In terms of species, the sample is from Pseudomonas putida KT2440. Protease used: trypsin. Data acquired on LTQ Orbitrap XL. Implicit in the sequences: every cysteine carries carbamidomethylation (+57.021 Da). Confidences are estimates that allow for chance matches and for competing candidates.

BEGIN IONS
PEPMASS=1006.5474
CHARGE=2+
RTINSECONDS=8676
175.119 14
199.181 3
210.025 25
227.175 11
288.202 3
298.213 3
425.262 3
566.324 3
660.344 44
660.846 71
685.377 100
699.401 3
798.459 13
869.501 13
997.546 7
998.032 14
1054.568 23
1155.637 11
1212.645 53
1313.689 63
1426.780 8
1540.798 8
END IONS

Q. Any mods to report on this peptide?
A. No modifications to list.

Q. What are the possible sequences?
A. LLASSNLTGTGQALPYHLR
Reliability: 0.99

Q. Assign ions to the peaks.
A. 685.377 [y5], 1313.689 [y12], 1212.645 [y11], 1054.568 [y9], 998.032 [p-NH3^2], 175.119 [y1], 798.459 [y6], 869.501 [y7], 1155.637 [y10], 227.175 [b2], 1426.780 [y13], 1540.798 [y14], 997.546 [y8], 298.213 [b3], 425.262 [y3], 199.181 [a2], 288.202 [y2], 699.401 [b7]

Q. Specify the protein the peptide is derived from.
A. Lipoprotein (PP_0512, Q88QI1), residues 67 to 85.

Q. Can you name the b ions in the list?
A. b2, b3 and b7.